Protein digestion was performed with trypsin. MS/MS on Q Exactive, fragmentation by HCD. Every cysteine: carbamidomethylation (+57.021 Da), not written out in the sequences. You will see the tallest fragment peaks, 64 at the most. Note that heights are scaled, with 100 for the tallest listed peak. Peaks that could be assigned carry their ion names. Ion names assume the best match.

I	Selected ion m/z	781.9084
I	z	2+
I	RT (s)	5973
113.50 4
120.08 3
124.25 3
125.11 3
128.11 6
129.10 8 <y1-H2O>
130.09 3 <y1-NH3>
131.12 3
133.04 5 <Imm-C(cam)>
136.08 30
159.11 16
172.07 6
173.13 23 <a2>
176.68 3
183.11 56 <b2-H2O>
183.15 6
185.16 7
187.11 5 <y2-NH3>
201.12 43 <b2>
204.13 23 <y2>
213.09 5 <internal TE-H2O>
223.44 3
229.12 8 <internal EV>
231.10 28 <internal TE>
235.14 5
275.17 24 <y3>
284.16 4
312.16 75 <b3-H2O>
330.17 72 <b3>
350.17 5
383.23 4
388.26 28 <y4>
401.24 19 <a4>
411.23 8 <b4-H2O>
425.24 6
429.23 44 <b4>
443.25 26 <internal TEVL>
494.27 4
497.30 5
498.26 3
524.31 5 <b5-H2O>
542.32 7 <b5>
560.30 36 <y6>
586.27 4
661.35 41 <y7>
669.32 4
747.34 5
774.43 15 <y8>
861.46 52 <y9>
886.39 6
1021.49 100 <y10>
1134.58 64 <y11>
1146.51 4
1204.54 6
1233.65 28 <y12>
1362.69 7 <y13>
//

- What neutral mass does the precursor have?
  That works out to 1561.802 Da: (m/z − 1.00728) × 2.

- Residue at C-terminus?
  K = lysine.

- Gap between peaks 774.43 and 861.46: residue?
  The gap comes to 87.03. The residue that fits is serine (S), residue mass 87.03.

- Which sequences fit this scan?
  VTEVLCSLTGDLAGK
Match probability: 0.99

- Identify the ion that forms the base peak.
  m/z 1021.49 is labelled y10, which refers to the last 10 residues (CSLTGDLAGK), charge 1+.

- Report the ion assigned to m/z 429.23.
  m/z 429.23, ion b4, the first 4 residues (VTEV), charge 1+.

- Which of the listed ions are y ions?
  y2, y3, y4, y6, y7, y8, y9, y10, y11, y12 and y13.

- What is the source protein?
  Two-domain arginine kinase (I0FXI7), residues 508 to 522; the same sequence is also encoded elsewhere (other genes: 1).